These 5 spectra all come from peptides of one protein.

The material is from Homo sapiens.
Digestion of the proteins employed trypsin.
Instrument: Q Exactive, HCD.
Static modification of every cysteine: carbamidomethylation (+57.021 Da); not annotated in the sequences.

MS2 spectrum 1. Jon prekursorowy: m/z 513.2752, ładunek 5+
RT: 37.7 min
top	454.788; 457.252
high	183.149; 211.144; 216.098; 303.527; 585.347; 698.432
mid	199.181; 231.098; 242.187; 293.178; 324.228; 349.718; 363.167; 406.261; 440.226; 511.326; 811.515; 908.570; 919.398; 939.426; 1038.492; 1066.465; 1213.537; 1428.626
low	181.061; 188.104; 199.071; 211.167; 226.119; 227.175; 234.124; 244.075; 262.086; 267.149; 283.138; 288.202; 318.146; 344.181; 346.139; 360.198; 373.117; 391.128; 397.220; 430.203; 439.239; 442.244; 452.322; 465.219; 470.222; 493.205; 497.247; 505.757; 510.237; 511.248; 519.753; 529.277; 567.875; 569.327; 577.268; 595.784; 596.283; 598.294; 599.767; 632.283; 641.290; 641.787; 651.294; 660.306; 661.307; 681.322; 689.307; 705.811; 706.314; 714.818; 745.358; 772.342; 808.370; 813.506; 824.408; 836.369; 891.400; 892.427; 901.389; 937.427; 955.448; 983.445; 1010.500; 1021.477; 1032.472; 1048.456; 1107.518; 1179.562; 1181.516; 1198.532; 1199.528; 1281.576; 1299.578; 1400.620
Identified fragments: {"internal LP-CO": 183.149, "a2": 188.104, "b2-NH3": 199.071, "internal LL-CO": 199.181, "internal LP": 211.144, "b2": 216.098, "internal PQ": 226.119, "internal LL": 227.175, "internal TE": 231.098, "internal IK": 242.187, "internal CT-H2O": 244.075, "internal CT": 262.086, "internal PQG": 283.138, "y5++": 293.178, "y8+++": 303.527, "internal LLP": 324.228, "internal TEL": 344.181, "b3-NH3": 346.139, "y6++": 349.718, "y3": 360.198, "b3": 363.167, "internal CTE-H2O": 373.117, "internal CTE": 391.128, "y7++": 406.261, "internal GTRD": 430.203, "y4-H2O": 439.239, "y4-NH3": 440.226, "internal PLIK": 452.322, "y8++": 454.788, "y4": 457.252, "b8++": 470.222, "b4-NH3": 493.205, "b4": 510.237, "b9-NH3++": 511.248, "y9++": 511.326, "b9++": 519.753, "y10++": 567.875, "y5": 585.347, "b10++": 599.767, "b11-H2O++": 641.290, "b11-NH3++": 641.787, "y6": 698.432, "b12-H2O++": 705.811, "b12-H2O++ isotope": 706.314, "b12++": 714.818, "y7": 811.515, "b7": 824.408, "y8": 908.570, "b8": 939.426, "a9": 1010.500, "b9-NH3": 1021.477, "b9": 1038.492, "b10-NH3": 1181.516, "b10": 1198.532, "b10 isotope": 1199.528, "b11-H2O": 1281.576, "b11": 1299.578, "a12": 1400.620, "b12": 1428.626}
Top candidate: TNFFGTRDVCTELLPLIKPQGR [99%]

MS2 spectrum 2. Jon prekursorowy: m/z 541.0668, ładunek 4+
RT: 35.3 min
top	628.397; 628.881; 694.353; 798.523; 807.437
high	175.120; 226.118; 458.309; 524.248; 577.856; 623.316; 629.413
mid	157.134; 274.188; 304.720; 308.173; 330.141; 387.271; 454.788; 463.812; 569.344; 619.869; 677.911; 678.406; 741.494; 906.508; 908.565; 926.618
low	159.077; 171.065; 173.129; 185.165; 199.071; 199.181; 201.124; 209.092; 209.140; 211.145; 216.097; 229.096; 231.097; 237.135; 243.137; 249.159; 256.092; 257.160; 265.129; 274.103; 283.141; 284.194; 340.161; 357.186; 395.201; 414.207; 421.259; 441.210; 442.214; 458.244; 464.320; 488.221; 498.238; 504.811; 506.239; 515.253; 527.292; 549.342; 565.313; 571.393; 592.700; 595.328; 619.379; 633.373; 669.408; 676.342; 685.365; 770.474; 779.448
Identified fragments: {"internal TG": 159.077, "internal VT-CO": 173.129, "y1": 175.120, "b2-H2O": 199.071, "internal VT": 201.124, "internal HV-CO": 209.140, "internal TGG": 216.097, "internal GGN": 229.096, "internal HV": 237.135, "b3-H2O": 256.092, "y2-NH3": 257.160, "b3": 274.103, "y2": 274.188, "internal GIH": 308.173, "internal TGGN": 330.141, "internal GGNK": 357.186, "y3": 387.271, "internal IHVA": 421.259, "y4": 458.309, "y9++": 463.812, "b5-H2O": 506.239, "b5": 524.248, "y11++": 549.342, "y12-NH3++": 569.344, "y5": 571.393, "y12++": 577.856, "y13-H2O++": 619.379, "y13-NH3++": 619.869, "b6": 623.316, "y14-NH3++": 669.408, "b7-H2O": 676.342, "y14++": 677.911, "b7": 694.353, "y7": 741.494, "y8": 798.523, "b8": 807.437, "b9": 906.508, "y9": 926.618}
Top candidate: (ac)-SSGIHVALVTGGNKGIGLAIVR [99%]

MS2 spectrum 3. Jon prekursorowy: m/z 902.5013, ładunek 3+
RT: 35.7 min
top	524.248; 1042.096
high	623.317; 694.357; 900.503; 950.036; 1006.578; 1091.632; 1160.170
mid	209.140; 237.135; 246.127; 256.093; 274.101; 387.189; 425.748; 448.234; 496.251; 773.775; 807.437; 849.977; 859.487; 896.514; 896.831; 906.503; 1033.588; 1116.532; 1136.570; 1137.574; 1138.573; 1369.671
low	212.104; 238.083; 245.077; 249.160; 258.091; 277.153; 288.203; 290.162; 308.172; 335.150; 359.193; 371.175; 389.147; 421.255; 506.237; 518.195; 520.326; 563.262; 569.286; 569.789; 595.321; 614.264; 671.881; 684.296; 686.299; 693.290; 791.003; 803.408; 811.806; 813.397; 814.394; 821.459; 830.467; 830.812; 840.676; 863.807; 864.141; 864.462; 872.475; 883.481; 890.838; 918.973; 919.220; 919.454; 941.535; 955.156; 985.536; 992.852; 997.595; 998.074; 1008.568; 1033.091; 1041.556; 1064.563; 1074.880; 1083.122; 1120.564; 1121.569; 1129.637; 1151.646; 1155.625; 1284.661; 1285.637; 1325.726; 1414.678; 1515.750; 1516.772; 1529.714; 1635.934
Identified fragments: {"internal HV-CO": 209.140, "internal HV": 237.135, "b3-H2O": 256.093, "b3": 274.101, "internal GIH": 308.172, "y2": 335.150, "a4": 359.193, "b4": 387.189, "internal DLC": 389.147, "internal IHVA": 421.255, "y3": 448.234, "a5": 496.251, "b5-H2O": 506.237, "b5": 524.248, "y4": 563.262, "a6": 595.321, "b6": 623.317, "y12++": 671.881, "b7": 694.357, "b8": 807.437, "y15++": 821.459, "y16++": 849.977, "y25+++": 859.487, "parent-NH3+++": 896.831, "y17++": 900.503, "b9": 906.503, "y18++": 950.036, "y8-NH3": 985.536, "y19++": 1006.578, "y20-H2O++": 1033.091, "y20-NH3++": 1033.588, "y20++": 1042.096, "y21-NH3++": 1083.122, "y21++": 1091.632, "b23++": 1129.637, "y22-NH3++": 1151.646, "y10-NH3": 1155.625, "y22++": 1160.170}
Top candidate: (ac)-SSGIHVALVTGGNKGIGLAIVRDLCR [99%]

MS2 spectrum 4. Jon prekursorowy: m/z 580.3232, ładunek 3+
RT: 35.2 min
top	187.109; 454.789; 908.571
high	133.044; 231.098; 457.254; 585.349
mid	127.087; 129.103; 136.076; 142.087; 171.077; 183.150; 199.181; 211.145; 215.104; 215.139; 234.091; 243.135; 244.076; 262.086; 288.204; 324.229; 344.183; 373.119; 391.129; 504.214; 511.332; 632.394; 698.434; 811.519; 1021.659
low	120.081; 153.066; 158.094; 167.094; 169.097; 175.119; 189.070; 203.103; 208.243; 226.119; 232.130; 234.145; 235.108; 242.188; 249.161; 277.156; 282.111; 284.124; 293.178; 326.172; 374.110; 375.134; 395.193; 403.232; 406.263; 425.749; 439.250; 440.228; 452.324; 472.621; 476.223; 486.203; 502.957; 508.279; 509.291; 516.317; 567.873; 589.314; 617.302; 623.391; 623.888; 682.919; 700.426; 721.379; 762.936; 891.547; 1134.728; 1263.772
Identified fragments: {"imm(C(cam))": 133.044, "y1-NH3": 158.094, "y1": 175.119, "internal LP-CO": 183.150, "a2": 187.109, "internal TE-CO": 203.103, "internal LP": 211.145, "b2": 215.104, "internal EL-CO": 215.139, "internal PQ": 226.119, "internal TE": 231.098, "internal CT-CO": 234.091, "internal IK": 242.188, "internal EL": 243.135, "internal CT-H2O": 244.076, "internal CT": 262.086, "y5++": 293.178, "internal LLP": 324.229, "internal TEL-H2O": 326.172, "internal TEL": 344.183, "internal CTE-H2O": 373.119, "b3": 375.134, "internal CTE": 391.129, "y7++": 406.263, "y4-NH3": 440.228, "internal PLIK": 452.324, "y8++": 454.789, "y4": 457.254, "internal CTEL": 504.214, "y9++": 511.332, "y10++": 567.873, "y5": 585.349, "y11-H2O++": 623.391, "y11-NH3++": 623.888, "y11++": 632.394, "y12++": 682.919, "y6": 698.434, "y13++": 762.936, "y7": 811.519, "y8-NH3": 891.547, "y8": 908.571, "y9": 1021.659}
Top candidate: DVCTELLPLIKPQGR [99%]

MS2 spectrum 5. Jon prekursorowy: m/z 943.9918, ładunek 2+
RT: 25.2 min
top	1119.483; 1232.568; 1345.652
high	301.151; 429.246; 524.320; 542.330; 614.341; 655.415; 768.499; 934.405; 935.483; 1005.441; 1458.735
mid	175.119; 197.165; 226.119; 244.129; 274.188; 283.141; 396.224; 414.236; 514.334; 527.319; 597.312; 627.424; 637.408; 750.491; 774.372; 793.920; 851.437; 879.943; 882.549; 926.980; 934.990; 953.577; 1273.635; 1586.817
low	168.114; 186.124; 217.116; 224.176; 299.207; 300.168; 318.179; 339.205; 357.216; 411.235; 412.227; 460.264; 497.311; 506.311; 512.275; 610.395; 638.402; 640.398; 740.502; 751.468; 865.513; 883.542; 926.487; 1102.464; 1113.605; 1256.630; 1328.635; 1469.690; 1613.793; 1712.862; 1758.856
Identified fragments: {"b2-H2O": 168.114, "y1": 175.119, "b2": 186.124, "internal DK": 244.129, "y2": 274.188, "b3-H2O": 283.141, "b3": 301.151, "internal DKI": 357.216, "b4-H2O": 411.235, "internal GDKI": 414.236, "b4": 429.246, "y3": 460.264, "a5": 514.334, "b5-H2O": 524.320, "b5": 542.330, "y5-NH3": 597.312, "y5": 614.341, "b6-H2O": 637.408, "b6": 655.415, "a7": 740.502, "b7-H2O": 750.491, "b7-NH3": 751.468, "b7": 768.499, "y6": 774.372, "y13++": 793.920, "y14++": 851.437, "b8-NH3": 865.513, "y15++": 879.943, "b8": 882.549, "y7": 934.405, "parent-H2O++": 934.990, "parent-NH3++": 935.483, "b9": 953.577, "y8": 1005.441, "y9-NH3": 1102.464, "b10": 1113.605, "y9": 1119.483, "y10": 1232.568, "b11": 1273.635, "y11-NH3": 1328.635, "y11": 1345.652, "y12": 1458.735, "y13": 1586.817, "b14": 1613.793, "b15": 1712.862}
Top candidate: KGDKILLNACCPGWVR [99%]

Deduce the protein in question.
Carbonyl reductase [NADPH] 1 (CBR1, P16152).

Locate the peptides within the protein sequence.
SSGIHVALVTGGNKGIGLAIVR (2-23), SSGIHVALVTGGNKGIGLAIVRDLCR (2-27), TNFFGTRDVCTELLPLIKPQGR (113-134), DVCTELLPLIKPQGR (120-134), KGDKILLNACCPGWVR (217-232).

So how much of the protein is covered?
Residues covered: 64; residues in the protein: 277; coverage: 23%.